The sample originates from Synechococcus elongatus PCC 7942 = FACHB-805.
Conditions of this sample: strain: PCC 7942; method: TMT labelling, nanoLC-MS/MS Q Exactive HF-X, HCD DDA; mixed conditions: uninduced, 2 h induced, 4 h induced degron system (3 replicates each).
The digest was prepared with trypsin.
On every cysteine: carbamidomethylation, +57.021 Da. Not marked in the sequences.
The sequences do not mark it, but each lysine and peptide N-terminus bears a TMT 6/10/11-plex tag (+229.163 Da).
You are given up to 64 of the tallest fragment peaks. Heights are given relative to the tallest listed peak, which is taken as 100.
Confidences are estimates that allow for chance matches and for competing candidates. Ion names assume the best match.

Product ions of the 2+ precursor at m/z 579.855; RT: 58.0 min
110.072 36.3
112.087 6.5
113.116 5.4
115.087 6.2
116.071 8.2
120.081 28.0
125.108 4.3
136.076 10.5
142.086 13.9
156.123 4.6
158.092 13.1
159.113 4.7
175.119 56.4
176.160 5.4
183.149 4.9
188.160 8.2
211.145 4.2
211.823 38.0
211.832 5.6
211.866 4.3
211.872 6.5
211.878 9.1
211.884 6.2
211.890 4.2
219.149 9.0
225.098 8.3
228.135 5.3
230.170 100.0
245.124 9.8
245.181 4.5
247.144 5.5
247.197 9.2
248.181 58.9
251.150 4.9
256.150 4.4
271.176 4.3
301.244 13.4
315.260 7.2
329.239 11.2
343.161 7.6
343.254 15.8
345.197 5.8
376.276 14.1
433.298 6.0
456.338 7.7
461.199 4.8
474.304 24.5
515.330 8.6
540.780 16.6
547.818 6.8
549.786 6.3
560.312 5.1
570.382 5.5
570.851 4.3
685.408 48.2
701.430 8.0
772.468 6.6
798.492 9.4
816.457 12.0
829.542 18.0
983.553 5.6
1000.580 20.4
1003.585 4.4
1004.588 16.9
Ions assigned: y1 +R 175.119, y4 +IVS 474.304, y7 +LND 816.457, b1 +L 343.254, b2 +L 456.338, b3 +N 570.382, b4 +D 685.408, b5 +I 798.492, y1-NH3 158.092, y2-NH3 245.124, a1 315.260, precursor-H2O++ 570.851, internal-LND 343.161, immonium R-NH3 112.087, whole tag 230.170
Possible sequences:
* LLNDIVSR: 99%
Mods: only the fixed ones
Calculated monoisotopic mass: 1157.6971 Da
Matched intensity: 39%
Cleavages seen: 6 of 7